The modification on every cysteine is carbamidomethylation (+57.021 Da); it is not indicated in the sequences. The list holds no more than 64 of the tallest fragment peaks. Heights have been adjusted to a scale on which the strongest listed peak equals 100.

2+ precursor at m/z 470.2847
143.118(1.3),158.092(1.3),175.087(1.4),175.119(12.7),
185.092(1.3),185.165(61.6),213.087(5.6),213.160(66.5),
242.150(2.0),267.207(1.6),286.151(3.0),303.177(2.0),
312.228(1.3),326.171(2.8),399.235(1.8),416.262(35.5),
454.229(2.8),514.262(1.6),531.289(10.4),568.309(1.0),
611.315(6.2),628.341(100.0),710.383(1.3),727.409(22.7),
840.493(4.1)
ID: VLVPDLQR
Reliability: secure, 99%
PTMs: none
Formula: C42H74N12O12
Theoretical neutral mass: 938.5549 Da
Mass error: -0.1 ppm
Share of listed intensity explained: 98%
Bond coverage: 7 of 7
Precursor neutral mass: 938.555 Da
Order taken from the database: none
Identified fragments: 628.341 (y5+); 213.160 (b2+); 185.165 (a2+); 416.262 (y3+); 727.409 (y6+); 175.119 (y1+); 531.289 (y4+); 611.315 (y5-NH3+); 213.087 (int(PD)); 840.493 (y7+); 286.151 (y2-NH3+); 326.171 (int(PDL)); 454.229 (int(PDLQ)); 242.150 (int(LQ)); 303.177 (y2+); 399.235 (y3-NH3+); 514.262 (y4-NH3+); 185.092 (int(PD-CO)); 312.228 (b3+); 158.092 (y1-NH3+); 710.383 (y6-NH3+)

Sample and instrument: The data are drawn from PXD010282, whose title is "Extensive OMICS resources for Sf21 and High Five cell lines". Organisms in this study: Spodoptera frugiperda and Trichoplusia ni. Sample details: strain: Sf21; material: cells; extract: tryptic peptides, high pH reversed-phase prefractionated; method: MaxQuant Andromeda peak list, HCD FTMS. Peptides were generated by digestion with trypsin. Charge deconvolution was applied to those fragments whose charge was readable.